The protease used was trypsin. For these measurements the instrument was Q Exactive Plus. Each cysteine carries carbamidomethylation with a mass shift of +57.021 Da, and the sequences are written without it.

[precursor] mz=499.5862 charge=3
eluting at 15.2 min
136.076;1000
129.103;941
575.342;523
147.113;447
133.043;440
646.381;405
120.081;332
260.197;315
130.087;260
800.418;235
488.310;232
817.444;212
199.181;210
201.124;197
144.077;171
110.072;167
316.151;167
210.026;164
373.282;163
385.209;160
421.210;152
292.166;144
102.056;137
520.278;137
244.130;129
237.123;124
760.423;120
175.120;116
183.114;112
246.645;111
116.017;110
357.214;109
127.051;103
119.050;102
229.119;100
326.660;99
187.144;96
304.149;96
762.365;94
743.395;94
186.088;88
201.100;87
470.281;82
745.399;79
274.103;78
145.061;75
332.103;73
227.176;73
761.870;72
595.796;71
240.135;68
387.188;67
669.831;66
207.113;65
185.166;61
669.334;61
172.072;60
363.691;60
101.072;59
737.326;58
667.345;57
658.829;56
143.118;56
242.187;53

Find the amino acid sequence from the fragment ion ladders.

The uncharged mass of the precursor at m/z 499.5862 (3+) is 1495.737 Da.

y series, C-terminal end first, starting from the mass of water plus a proton (19.018):
y1 147.113: +128.095 = K
y2 260.197: +113.084 = L/I
y3 373.282: +113.085 = L/I
y4 488.310: +115.028 = D
y5 575.342: +87.032 = S
y6 646.381: +71.039 = A
y7 760.423: +114.042 = N
y8 817.444: +57.021 = G
MH+ - last y ion: 679.30 = a gap, not read here

Series: b; read from: N-terminus; start: a proton (1.007):
b2 292.166: +291.159 = perhaps K + Y (order unknown)
b3 421.210: +129.044 = E
b4 520.278: +99.068 = V
b6 737.326: +217.048 = perhaps C(+57.02) + G (order unknown)

From b 520.278, y 817.444 and the neutral mass: 160.03 = C(+57.02)

Sequence with mass gaps: [291.159]EVCGNASDLLK. Mass does not tell L from I, so L stands for either.

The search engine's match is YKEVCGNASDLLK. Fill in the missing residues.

YK accounts for the 291.159 gap (calc. 291.158).
Whole peptide: calculated 1495.734 Da, measured 1495.737.

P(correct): 0.99
Peak labels: {"136.076": "Imm-Y", "129.103": "y1-H2O", "575.342": "y5", "147.113": "y1", "133.043": "Imm-C(cam)", "646.381": "y6", "260.197": "y2", "130.087": "y1-NH3", "800.418": "y8-NH3", "488.310": "y4", "817.444": "y8", "199.181": "int(LL-CO)", "201.124": "int(EV-CO)", "144.077": "int(GN-CO)", "316.151": "int(SDL)", "373.282": "y3", "421.210": "b3", "292.166": "b2", "102.056": "Imm-E", "520.278": "b4", "760.423": "y7", "357.214": "int(KEV)", "229.119": "int(EV)", "187.144": "y3²⁺", "743.395": "y7-NH3", "186.088": "int(NA)", "274.103": "int(ASD)", "332.103": "int(CGN)", "227.176": "int(LL)", "387.188": "int(ASDL)", "172.072": "int(GN)", "737.326": "b6", "667.345": "y12²⁺", "658.829": "y12-NH3²⁺", "242.187": "y2-H2O"}